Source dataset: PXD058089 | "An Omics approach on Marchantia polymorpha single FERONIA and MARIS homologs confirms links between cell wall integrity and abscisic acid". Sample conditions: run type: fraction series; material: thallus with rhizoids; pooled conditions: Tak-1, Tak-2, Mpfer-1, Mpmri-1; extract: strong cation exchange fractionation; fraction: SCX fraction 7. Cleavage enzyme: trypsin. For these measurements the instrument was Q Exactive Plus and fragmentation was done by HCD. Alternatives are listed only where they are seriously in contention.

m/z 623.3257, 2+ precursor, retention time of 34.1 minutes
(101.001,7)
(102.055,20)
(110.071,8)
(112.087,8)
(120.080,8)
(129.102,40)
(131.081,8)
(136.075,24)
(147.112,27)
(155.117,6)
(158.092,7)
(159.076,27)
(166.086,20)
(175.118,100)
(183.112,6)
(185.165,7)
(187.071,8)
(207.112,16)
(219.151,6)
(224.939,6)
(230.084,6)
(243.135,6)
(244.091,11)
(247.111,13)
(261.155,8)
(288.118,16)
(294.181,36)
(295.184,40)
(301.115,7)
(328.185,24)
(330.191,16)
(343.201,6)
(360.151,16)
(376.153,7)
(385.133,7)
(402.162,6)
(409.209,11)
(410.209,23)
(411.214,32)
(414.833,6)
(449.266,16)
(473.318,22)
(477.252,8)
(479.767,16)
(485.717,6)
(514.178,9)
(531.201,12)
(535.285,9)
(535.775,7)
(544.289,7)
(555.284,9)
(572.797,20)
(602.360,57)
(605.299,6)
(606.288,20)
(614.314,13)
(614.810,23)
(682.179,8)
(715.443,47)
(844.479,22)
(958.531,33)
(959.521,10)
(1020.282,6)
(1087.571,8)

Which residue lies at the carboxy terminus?
R, that is, arginine.

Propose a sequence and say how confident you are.
TGENEIEGLKR (99%)

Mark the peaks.
102.06 -> E immonium, 112.09 -> R-NH3 immonium, 131.08 -> a2, 158.09 -> y1-NH3, 159.08 -> b2, 175.12 -> y1, 187.07 -> internal-GE, 243.14 -> internal-EI, 244.09 -> internal-EN, 288.12 -> b3, 301.12 -> internal-GEN, 385.13 -> b4-NH3, 402.16 -> b4, 473.32 -> y4, 479.77 -> y8++, 514.18 -> b5-NH3, 531.20 -> b5, 535.29 -> y9-H2O++, 535.78 -> y9-NH3++, 544.29 -> y9++, 572.80 -> y10++, 602.36 -> y5, 614.31 -> precursor-H2O++, 614.81 -> precursor-NH3++, 715.44 -> y6, 844.48 -> y7, 958.53 -> y8, 1087.57 -> y9